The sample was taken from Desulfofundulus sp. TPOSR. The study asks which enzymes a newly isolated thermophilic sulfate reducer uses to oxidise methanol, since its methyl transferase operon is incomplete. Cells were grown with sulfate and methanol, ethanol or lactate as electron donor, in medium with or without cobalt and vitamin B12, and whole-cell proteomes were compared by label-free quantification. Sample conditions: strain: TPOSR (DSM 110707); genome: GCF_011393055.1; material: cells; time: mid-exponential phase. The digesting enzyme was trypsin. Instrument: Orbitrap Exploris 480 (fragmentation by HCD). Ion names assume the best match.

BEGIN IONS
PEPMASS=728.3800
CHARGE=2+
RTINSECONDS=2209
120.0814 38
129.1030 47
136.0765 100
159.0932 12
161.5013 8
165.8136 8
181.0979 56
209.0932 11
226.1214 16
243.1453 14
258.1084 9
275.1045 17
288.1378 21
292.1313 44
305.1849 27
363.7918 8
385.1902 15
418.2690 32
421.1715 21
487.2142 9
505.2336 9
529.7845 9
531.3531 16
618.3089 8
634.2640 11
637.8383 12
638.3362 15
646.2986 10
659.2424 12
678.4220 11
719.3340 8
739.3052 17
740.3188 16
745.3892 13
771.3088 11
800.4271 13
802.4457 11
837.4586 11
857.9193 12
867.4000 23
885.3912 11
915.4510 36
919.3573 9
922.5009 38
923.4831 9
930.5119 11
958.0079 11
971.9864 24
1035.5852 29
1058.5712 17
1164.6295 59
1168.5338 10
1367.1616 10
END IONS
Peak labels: 120.0814 (F immonium); 129.1030 (y1-H2O); 136.0765 (Y immonium); 258.1084 (internal QE); 275.1045 (b2-NH3); 292.1313 (b2); 305.1849 (y3); 418.2690 (y4); 421.1715 (b3); 505.2336 (internal LDEF); 531.3531 (y5); 637.8383 (y11-H2O++); 638.3362 (y11-NH3++); 678.4220 (y6); 922.5009 (y8); 1035.5852 (y9); 1164.6295 (y10)
Match: YQELDEFILTGK (0.90)
Formula: C67H102N14O22; Error: +11.1 ppm; Cleavages seen: 7 of 11; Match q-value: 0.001; Source protein: NH(3)-dependent NAD(+) synthetase (nadE, A0A1M6H6M7); Position in protein: 201-212; Observed mass: 1454.745 Da; Order not shown by the fragments: Y1-Q2, D5-E6, T10-K12